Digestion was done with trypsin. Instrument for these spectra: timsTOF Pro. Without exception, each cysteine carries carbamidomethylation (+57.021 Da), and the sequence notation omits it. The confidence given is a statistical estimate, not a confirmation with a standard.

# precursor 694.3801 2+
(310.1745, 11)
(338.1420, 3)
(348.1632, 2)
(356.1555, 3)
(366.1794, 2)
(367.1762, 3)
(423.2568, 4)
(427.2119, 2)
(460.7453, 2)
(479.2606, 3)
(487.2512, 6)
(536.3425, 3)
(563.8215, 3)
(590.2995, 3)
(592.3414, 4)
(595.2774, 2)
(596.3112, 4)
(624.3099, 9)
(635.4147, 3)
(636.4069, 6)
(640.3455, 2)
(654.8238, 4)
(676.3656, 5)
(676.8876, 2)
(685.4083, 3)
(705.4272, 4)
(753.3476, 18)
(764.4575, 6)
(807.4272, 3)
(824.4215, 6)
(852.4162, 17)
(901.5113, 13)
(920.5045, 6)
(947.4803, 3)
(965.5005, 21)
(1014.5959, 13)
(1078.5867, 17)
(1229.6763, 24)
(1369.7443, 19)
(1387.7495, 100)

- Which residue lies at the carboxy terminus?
  It is lysine (K).

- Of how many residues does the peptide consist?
  Peptide length = 12 residues.

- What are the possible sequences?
  1. GTSQLHEVILYK - 99%

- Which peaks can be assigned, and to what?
  310.1745 is y2; 356.1555 is b4-H2O; 423.2568 is y3; 479.2606 is int. LHEV; 487.2512 is b5; 536.3425 is y4; 596.3112 is a6; 624.3099 is b6; 635.4147 is y5; 753.3476 is b7; 764.4575 is y6; 824.4215 is a8; 852.4162 is b8; 901.5113 is y7; 947.4803 is b9-H2O; 965.5005 is b9; 1014.5959 is y8; 1078.5867 is b10; 1229.6763 is y10; 1387.7495 is parent

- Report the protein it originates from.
  Fc receptor-like protein 5 (LOC116050848, A0A8D0DB36, Sander lucioperca), residues 132 to 143.

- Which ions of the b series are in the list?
  b5, b6, b7, b8, b9 and b10.

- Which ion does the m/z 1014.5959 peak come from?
  Ion y8 is the peak at m/z 1014.5959: the last 8 residues (LHEVILYK), charge 1+.

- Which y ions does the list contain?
  y2, y3, y4, y5, y6, y7, y8 and y10.